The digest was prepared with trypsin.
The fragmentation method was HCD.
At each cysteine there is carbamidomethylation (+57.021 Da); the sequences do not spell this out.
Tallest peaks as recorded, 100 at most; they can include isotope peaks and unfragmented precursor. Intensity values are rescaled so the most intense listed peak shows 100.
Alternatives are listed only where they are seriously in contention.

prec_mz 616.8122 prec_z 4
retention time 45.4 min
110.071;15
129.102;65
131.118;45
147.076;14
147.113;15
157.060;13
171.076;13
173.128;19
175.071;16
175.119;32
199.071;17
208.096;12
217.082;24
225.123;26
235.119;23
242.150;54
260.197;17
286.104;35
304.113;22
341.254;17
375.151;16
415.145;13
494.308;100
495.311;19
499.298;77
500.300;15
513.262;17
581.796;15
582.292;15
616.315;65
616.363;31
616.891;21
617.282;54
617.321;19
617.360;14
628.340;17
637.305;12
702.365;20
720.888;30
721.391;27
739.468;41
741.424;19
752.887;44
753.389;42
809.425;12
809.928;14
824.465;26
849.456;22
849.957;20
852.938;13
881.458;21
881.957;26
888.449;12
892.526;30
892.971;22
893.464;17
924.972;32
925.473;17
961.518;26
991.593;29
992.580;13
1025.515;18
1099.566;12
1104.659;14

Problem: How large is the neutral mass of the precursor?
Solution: By the relation M = (m/z − 1.00728) × 4, M is 2463.220 Da.

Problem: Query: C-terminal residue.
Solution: Arginine [R].

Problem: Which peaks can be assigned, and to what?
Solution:
ion	m/z
y1	175.119
y4	499.298
y5	628.340
y6	741.424
y7	888.449
y8	1025.515
y8++	513.262
y9++	581.796
y11++	702.365
y12++	752.887
y13++	809.425
y14++	852.938
y15++	881.458
y16++	924.972
b2	242.150
y7-CH4SO	824.465
y8-CH4SO	961.518
y10-NH3++	637.305
y12-CH4SO++	720.888
y15-CH4SO++	849.456
y16-CH4SO++	892.971
b2-NH3	225.123
internal SSE-H2O	286.104
internal SSE	304.113
internal SSEA	375.151
imm. H	110.071
y4 iso1	500.300
y12-CH4SO++ iso1	721.391
y12++ iso1	753.389
y13++ iso1	809.928
y15-CH4SO++ iso1	849.957
y15++ iso1	881.957
y16++ iso1	925.473

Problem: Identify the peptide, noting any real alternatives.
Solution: {"IQSSEASGSLTLQHHM(+15.99)LEPVQR": "firm, 99%"}

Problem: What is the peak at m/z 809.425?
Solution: Assignment for m/z 809.425: y13++, i.e. the last 13 residues (LTLQHHMLEPVQR), charge 2+.